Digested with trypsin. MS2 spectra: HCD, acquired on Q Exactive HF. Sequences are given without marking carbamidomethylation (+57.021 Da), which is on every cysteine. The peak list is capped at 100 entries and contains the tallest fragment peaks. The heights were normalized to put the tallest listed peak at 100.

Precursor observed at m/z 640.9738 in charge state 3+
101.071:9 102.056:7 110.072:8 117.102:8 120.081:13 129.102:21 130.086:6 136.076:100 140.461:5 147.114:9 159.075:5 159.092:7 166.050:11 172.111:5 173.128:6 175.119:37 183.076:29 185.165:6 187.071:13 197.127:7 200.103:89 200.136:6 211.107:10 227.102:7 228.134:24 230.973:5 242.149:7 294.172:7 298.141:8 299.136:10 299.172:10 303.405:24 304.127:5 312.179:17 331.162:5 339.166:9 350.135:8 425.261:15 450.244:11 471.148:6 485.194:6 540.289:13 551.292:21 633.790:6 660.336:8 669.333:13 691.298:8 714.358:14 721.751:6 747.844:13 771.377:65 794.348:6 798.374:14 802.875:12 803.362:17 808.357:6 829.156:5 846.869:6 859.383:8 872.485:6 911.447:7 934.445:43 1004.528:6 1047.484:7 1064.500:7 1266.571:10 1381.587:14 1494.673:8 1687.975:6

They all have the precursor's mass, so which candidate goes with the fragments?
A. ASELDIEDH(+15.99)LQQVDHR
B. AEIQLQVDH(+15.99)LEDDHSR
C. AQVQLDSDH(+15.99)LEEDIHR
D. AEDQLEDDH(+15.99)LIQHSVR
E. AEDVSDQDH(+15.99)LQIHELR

Chosen: C (AQVQLDSDH(+15.99)LEEDIHR). Tally of matched b and y ions: 4 for A, 1 for B, 16 for C, 1 for D and 1 for E.

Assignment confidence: 90%
Fragment assignments: 101.071 (imm Q); 102.056 (imm E); 110.072 (imm H); 172.111 (a(2)+); 175.119 (y(1)+); 183.076 (b(2)-NH3+); 200.103 (b(2)+); 299.172 (b(3)+); 312.179 (y(2)+); 425.261 (y(3)+); 471.148 (int(DSDH(+15.99))); 540.289 (y(4)+); 633.790 (y(10)++); 669.333 (y(5)+); 691.298 (y(11)++); 747.844 (y(12)++); 798.374 (y(6)+); 802.875 (y(13)-H2O++); 803.362 (y(13)-NH3++); 911.447 (y(7)+); 1047.484 (y(8)-NH3+); 1064.500 (y(8)+); 1266.571 (y(10)+); 1381.587 (y(11)+); 1494.673 (y(12)+)